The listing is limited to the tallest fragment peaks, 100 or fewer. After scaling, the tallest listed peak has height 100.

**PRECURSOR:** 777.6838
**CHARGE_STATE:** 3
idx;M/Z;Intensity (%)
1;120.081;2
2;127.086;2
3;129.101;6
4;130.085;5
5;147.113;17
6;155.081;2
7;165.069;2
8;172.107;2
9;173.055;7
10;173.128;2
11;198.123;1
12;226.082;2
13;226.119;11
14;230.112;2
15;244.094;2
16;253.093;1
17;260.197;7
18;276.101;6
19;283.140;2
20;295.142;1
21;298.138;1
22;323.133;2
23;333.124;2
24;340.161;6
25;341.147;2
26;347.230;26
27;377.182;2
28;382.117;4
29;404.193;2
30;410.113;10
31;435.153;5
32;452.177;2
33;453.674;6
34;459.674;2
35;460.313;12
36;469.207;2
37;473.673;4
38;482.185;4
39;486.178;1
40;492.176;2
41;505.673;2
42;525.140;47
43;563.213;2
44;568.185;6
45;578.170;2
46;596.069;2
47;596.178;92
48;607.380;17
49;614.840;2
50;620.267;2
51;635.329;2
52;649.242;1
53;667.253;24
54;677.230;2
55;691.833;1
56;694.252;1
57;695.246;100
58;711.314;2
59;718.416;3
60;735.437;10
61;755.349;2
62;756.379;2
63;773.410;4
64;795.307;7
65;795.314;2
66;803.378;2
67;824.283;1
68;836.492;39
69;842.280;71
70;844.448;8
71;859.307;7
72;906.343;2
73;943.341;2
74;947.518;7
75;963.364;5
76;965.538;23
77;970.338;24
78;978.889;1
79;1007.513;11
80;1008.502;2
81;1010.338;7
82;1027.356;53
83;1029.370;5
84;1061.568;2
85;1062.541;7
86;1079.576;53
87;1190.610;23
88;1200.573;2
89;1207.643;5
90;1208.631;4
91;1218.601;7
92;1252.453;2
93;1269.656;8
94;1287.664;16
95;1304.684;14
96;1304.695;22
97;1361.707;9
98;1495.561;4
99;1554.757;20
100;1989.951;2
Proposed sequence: C(pyrocam)EHDAVM(ox)QGPQNETQFLSIK
Chance of being right: 70%
Alternatives: something else 30%
Marked peaks: b6 (695.246), b5 (596.178), b7 (842.280), y9 (1079.576), b9 (1027.356), b4 (525.140), y7 (836.492), y3 (347.230), b8 (970.338), a6 (667.253), y10-NH3 (1190.610), y8 (965.538), y5 (607.380), y1 (147.113), y11-NH3 (1287.664), y11 (1304.684), y4 (460.313), int PQ (226.119), b3 (410.113), y6 (735.437), y12 (1361.707), y8-H2O (947.518), y2 (260.197), y9-NH3 (1062.541), b9-NH3 (1010.338), a5 (568.185), y1-H2O (129.101), int PQN (340.161), int M(ox)Q (276.101), b9-CH4SO (963.364), y1-NH3 (130.085), y10 (1207.643), b13 (1495.561), a3 (382.117), y6-NH3 (718.416), int TQ (230.112), int NE (244.094), int QGP (283.140), y9-H2O (1061.568), int TQF (377.182), b8-CH4SO (906.343), immonium F (120.081), int M(ox)QG (333.124), b9-NH3(2+) (505.673), int NE-H2O (226.082), int PQNE (469.207), int GP (155.081), b5-H2O (578.170), b6-H2O (677.230), int GP-CO (127.086), int PQ-CO (198.123), int HD (253.093)

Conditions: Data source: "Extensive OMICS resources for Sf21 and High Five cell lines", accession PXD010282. The study covers Spodoptera frugiperda and Trichoplusia ni. Recorded for this sample: strain: High Five; material: cells; extract: tryptic peptides, high pH reversed-phase prefractionated; method: MaxQuant Andromeda peak list, HCD FTMS. The proteins were cleaved with trypsin. Charge deconvolution was applied to those fragments whose charge was readable.